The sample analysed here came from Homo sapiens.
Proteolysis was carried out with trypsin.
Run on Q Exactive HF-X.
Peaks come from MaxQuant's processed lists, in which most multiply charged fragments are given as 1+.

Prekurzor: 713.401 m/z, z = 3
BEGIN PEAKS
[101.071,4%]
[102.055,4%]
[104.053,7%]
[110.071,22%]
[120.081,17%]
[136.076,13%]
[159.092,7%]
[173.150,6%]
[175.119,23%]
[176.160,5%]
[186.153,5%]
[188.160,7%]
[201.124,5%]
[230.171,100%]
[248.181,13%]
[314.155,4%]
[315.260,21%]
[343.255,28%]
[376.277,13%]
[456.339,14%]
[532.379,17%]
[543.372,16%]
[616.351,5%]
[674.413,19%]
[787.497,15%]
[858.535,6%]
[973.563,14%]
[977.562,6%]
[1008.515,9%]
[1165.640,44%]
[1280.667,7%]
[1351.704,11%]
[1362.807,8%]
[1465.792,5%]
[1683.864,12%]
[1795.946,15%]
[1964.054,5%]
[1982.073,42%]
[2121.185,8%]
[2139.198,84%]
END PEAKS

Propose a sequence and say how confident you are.
1. (+229.16)-ILSMLADSTSTQEK(+229.16)R (very strong)

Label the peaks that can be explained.
immonium Q at 101.071, immonium E at 102.055, immonium M at 104.053, y1+ at 175.119, int(LS) at 201.124, intact tag at 230.171, a1+ at 315.260, b1+ at 343.255, b2+ at 456.339, y2+ at 532.379, b3+ at 543.372, b4+ at 674.413, b5+ at 787.497, b6+ at 858.535, b7+ at 973.563, y6+ at 977.562, y8+ at 1165.640, y9+ at 1280.667, y10+ at 1351.704, y14+ at 1795.946

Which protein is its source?
Zinc finger protein 318 (ZNF318, Q5VUA4), residues 510 to 524.

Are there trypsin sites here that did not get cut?
After K14; 1 in total.

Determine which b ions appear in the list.
b1, b2, b3, b4, b5, b6 and b7.